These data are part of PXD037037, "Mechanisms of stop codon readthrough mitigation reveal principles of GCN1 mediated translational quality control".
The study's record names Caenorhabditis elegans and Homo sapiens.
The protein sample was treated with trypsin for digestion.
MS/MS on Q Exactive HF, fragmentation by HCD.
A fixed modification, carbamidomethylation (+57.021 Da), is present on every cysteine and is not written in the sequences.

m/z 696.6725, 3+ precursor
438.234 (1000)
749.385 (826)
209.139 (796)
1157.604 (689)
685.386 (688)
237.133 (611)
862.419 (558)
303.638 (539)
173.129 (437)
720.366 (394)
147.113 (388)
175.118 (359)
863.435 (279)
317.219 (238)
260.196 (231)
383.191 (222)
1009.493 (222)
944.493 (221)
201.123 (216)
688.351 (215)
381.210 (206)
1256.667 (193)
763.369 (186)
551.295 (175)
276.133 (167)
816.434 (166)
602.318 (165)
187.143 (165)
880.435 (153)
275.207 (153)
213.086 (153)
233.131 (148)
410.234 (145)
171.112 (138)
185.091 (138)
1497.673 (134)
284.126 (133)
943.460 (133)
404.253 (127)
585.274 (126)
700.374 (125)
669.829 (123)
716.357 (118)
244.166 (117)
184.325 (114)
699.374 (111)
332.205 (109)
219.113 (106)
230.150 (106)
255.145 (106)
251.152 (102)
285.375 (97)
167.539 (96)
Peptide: YSTKPDAVFAGAMPTM[Oxidation]ASVK [90%]
Chemical formula: C92H146N22O29S2
Theoretical neutral mass: 2087.0067 Da
Bonds covered: 8 of 19
From protein: Protein C-mannosyl-transferase DPY19L1 (DPY19L1, Q2PZI1)
Protein positions: 544-563
Neutral mass: 2086.996 Da
Fragment matches:
438.234 (1000) = ?
749.385 (826) = y7
209.139 (796) = ?
1157.604 (689) = ?
685.386 (688) = y7-CH4SO
237.133 (611) = ?
862.419 (558) = b8
303.638 (539) = ?
173.129 (437) = ?
720.366 (394) = ?
147.113 (388) = y1
175.118 (359) = ?
863.435 (279) = ?
317.219 (238) = ?
260.196 (231) = ?
383.191 (222) = ?
1009.493 (222) = b9
944.493 (221) = y10-CH4SO
201.123 (216) = ?
688.351 (215) = ?
381.210 (206) = ?
1256.667 (193) = ?
763.369 (186) = b7
551.295 (175) = y5
276.133 (167) = ?
816.434 (166) = y8-CH4SO
602.318 (165) = ?
187.143 (165) = ?
880.435 (153) = y8
275.207 (153) = ?
213.086 (153) = ?
233.131 (148) = ?
410.234 (145) = ?
171.112 (138) = ?
185.091 (138) = ?
1497.673 (134) = ?
284.126 (133) = ?
943.460 (133) = ?
404.253 (127) = y4
585.274 (126) = ?
700.374 (125) = ?
669.829 (123) = ?
716.357 (118) = ?
244.166 (117) = ?
184.325 (114) = ?
699.374 (111) = ?
332.205 (109) = ?
219.113 (106) = ?
230.150 (106) = ?
255.145 (106) = ?
251.152 (102) = ?
285.375 (97) = ?
167.539 (96) = ?